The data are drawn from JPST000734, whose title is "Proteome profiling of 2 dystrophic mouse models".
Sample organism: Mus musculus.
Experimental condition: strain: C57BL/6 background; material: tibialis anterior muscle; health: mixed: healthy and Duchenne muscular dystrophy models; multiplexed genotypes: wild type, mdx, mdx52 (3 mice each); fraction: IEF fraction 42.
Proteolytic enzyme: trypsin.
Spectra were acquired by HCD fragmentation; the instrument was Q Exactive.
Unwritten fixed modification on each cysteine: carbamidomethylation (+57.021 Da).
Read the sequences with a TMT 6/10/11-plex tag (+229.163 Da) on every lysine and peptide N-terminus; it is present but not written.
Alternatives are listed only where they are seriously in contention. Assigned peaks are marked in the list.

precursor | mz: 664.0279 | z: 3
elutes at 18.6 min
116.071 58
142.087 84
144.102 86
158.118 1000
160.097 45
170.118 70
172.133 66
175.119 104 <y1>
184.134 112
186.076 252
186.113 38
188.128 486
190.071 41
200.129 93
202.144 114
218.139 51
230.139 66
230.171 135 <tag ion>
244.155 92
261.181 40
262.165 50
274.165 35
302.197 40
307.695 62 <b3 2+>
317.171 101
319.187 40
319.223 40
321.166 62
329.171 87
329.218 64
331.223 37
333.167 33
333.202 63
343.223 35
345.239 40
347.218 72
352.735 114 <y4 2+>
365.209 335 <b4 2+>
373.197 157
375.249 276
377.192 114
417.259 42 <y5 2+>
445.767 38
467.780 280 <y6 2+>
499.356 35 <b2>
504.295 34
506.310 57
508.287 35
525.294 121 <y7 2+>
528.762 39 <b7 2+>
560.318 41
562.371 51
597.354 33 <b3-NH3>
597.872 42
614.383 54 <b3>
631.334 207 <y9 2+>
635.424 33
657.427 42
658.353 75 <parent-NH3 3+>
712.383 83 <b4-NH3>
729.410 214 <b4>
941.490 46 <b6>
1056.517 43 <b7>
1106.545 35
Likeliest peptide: IRDDPDDTEATKR - 0.99
Mods: only the fixed ones; Monoisotopic mass: 1989.0533 Da; Error: +4.3 ppm; Backbone bonds with an ion: 8 of 12; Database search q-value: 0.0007; From protein: Spermine oxidase (Smox, Q99K82); Organism: Mus musculus; Precursor neutral mass: 1989.062 Da